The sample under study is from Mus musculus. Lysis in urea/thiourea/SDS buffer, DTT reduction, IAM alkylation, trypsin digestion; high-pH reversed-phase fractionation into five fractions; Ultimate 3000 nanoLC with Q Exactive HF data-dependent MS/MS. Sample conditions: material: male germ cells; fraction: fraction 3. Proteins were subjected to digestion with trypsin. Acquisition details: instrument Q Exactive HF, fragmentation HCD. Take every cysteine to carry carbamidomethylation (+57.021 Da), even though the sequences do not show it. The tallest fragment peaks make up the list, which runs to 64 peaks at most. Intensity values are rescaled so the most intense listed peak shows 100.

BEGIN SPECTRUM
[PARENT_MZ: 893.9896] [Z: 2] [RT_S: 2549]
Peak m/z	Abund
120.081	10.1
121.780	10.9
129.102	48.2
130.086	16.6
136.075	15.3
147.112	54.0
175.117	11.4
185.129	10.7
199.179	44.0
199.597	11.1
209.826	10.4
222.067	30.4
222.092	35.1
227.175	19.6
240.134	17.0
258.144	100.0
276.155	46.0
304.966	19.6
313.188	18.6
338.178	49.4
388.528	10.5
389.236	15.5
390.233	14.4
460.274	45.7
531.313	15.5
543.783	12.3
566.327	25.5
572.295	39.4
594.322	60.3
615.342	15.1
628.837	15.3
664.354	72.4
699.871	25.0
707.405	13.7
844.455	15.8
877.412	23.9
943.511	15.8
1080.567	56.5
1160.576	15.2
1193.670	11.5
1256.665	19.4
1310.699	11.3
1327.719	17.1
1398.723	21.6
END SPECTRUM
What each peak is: 129.102 [y1-H2O], 130.086 [y1-NH3], 147.112 [y1], 185.129 [int. LA], 199.179 [a2], 227.175 [b2], 258.144 [y2-H2O], 276.155 [y2], 389.236 [y3], 460.274 [y4], 531.313 [y5], 543.783 [b9^2+], 566.327 [a5], 572.295 [b10^2+], 594.322 [b5], 628.837 [b11^2+], 664.354 [b12^2+], 699.871 [b13^2+], 707.405 [b6], 844.455 [b7], 943.511 [y9], 1080.567 [y10], 1193.670 [y11], 1256.665 [b11], 1310.699 [b12-NH3], 1327.719 [b12], 1398.723 [b13]
Sequence: LLETHIHNQGLAAIEK - confident, 99%
Formula: C79H131N23O24 | Matched intensity: 73% | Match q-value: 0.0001 | Protein match: Cullin-1 (Cul1, Q9WTX6) | Observed mass: 1785.965 Da